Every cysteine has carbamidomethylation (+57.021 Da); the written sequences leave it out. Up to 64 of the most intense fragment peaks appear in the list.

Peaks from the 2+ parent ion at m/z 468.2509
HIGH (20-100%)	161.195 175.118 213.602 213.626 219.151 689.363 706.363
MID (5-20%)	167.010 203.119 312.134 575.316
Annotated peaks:
ion	m/z
y1 +R	175.118
y5	575.316
y6 +N	689.363
a2	219.151
Candidate: FVNGTLER - fairly confident
PTMs: none; Theoretical neutral mass: 934.4872 Da; Precursor error: +0.0 ppm; Cleavages seen: 3 of 7; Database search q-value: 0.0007; Precursor neutral mass: 934.487 Da

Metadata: Species of origin: Mycobacterium tuberculosis. Conditions of this sample: material: cells; medium: Middlebrook 7H9 with OADC; extract: whole-cell lysate, in-gel trypsin digest. The peptides result from digestion with trypsin. Mass spectrometer used: Q Exactive.